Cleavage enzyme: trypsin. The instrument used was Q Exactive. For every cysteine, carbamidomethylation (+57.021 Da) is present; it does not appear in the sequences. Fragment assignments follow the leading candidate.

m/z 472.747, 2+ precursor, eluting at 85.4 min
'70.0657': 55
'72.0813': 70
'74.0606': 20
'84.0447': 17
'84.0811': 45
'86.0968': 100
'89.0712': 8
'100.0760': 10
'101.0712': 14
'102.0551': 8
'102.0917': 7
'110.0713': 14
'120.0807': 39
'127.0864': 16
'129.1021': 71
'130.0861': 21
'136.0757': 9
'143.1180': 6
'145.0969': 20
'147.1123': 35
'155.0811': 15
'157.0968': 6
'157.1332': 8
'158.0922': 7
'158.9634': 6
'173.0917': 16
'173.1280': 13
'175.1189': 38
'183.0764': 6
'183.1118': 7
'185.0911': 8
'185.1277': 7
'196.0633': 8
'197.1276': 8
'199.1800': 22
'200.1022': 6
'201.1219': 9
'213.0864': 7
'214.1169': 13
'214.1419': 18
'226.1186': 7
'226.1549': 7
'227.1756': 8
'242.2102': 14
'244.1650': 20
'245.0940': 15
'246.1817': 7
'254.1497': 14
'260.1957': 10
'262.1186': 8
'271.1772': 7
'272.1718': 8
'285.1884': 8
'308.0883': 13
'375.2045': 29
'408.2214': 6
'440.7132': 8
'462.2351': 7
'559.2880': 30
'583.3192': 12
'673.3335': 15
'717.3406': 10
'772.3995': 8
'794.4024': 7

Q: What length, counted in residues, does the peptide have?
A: Peptide length = 9 residues.

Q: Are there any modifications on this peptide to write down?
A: No, nothing to report.

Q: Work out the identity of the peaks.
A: 147.1123 is y_1 +K | 375.2045 is y_3 +PM | 462.2351 is y_4 +S | 559.2880 is y_5 +P | 673.3335 is y_6 +N | 772.3995 is y_7 +V | 173.0917 is b_2 +AT | 129.1021 is y_1-H2O | 130.0861 is y_1-NH3 | 155.0811 is b_2-H2O | 254.1497 is b_3-H2O | 145.0969 is a_2 | 244.1650 is a_3 | 70.0657 is imm(P) | 72.0813 is imm(V) | 74.0606 is imm(T) | 84.0811 is imm(K-NH3)

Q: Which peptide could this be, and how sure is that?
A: ATVNPSPMK (confidence 0.98)

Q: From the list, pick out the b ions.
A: b2.

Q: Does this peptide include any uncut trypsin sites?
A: No missed cleavages.

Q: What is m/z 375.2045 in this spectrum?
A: m/z 375.2045 represents y_3, namely the last 3 residues (PMK), charge 1+.

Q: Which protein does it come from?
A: Nuclear casein kinase and cyclin-dependent kinase substrate 1 (nucks1a, Q66I37), residues 224 to 232.